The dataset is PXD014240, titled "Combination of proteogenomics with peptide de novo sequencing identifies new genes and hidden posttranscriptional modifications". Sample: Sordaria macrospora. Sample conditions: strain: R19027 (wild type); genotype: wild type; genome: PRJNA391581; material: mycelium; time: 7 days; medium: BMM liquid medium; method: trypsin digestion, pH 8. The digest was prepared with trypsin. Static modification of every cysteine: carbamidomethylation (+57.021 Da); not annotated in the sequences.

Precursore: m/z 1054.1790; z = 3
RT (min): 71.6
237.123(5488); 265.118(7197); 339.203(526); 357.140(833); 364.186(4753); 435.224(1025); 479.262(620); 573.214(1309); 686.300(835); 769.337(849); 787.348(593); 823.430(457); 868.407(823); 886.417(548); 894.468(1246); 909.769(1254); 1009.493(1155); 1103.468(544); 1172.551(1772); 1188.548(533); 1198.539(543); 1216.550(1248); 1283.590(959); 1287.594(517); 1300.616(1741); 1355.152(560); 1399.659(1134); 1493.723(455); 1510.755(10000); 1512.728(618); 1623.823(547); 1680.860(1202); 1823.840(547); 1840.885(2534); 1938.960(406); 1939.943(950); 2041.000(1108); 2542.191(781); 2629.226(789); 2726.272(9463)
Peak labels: 1510.76 y13, 2726.27 y25, 265.12 b2, 237.12 a2, 364.19 b3, 1840.89 y16, 1172.55 y10, 1300.62 y11, 573.21 int PSGDTD, 894.47 y8, 1680.86 y15, 1009.49 y9, 2041.00 y18, 435.22 b4, 1283.59 y11-NH3, 1939.94 y17, 357.14 int PSGD, 2629.23 y24, 2542.19 y23, 479.26 y4, 1355.15 y25-NH3 2+, 1623.82 y14, 339.20 int PIQ, 823.43 y7, 1493.72 y13-NH3
Best candidate: TYVAPSGDTDLTVCGLPIQYDASKEFANK, 0.99
Modifications: only the fixed ones
Calculated mass: 3159.5070 Da
Explained intensity: 84%
Cleavages seen: 17 of 28
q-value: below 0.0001
Precursor neutral mass: 3159.515 Da
Peptide ends: one end was not made by the enzyme